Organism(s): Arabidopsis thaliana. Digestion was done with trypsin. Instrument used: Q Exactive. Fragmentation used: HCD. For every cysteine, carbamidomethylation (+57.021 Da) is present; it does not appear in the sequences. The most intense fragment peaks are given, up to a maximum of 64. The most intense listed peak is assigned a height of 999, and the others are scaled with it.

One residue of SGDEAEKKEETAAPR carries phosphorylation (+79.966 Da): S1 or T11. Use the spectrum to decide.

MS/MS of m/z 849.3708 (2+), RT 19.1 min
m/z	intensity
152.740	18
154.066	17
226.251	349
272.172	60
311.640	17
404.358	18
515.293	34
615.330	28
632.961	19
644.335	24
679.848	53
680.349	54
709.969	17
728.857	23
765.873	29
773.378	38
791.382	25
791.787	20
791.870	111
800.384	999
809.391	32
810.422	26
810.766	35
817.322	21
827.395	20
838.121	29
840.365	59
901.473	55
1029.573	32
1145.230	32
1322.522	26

Judged by y12²⁺ at 679.848, y7 at 773.378 and y8 at 901.473, the fit is to S1 and not to T11. The site is S1: S(+79.97)GDEAEKKEETAAPR.

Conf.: 99%
Fragment assignments: parent-H3PO4²⁺ at 800.38, y2 at 272.17, parent-H2O²⁺ at 840.37, y8 at 901.47, y12²⁺ isotope at 680.35, y12²⁺ at 679.85, y7 at 773.38, y5 at 515.29, y9 at 1029.57, y14²⁺ at 765.87, y11²⁺ at 615.33, y6 at 644.34, b8-H3PO4 at 827.40